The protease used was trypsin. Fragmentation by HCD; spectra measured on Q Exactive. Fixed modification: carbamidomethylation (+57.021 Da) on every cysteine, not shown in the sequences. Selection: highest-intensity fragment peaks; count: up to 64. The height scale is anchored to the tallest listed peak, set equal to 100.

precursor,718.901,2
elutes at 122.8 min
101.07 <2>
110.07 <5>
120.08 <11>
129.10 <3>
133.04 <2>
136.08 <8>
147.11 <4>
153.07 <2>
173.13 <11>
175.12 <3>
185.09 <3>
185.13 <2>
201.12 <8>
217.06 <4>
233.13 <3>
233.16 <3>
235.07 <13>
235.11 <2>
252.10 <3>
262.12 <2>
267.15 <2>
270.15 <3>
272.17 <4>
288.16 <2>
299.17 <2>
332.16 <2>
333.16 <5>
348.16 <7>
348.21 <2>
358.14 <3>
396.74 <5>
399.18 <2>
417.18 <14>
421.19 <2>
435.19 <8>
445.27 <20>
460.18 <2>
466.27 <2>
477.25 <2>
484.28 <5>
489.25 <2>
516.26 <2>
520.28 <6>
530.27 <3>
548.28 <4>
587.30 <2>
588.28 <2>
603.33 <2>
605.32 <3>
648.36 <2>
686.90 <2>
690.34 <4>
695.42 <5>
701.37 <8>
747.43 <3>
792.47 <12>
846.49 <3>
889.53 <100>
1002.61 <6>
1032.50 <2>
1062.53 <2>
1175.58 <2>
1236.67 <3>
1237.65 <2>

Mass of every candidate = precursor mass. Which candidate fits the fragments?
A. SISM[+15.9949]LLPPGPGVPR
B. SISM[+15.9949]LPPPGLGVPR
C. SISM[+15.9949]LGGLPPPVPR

Result: B, SISM[+15.9949]LPPPGLGVPR.

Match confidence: confident, 99%
Matched peaks: 175.12 -> y1 | 272.17 -> y2 | 695.42 -> y7 | 348.21 -> y7(2+) | 792.47 -> y8 | 396.74 -> y8(2+) | 889.53 -> y9 | 445.27 -> y9(2+) | 1002.61 -> y10 | 201.12 -> b2 | 288.16 -> b3 | 435.19 -> b4 | 548.28 -> b5 | 270.15 -> b3-H2O | 417.18 -> b4-H2O | 484.28 -> b5-CH4SO | 530.27 -> b5-H2O | 173.13 -> a2 | 520.28 -> a5 | 686.90 -> precursor-CH4SO(2+) | 217.06 -> internal SM[+15.9949]-H2O | 235.07 -> internal SM[+15.9949] | 348.16 -> internal ISM[+15.9949]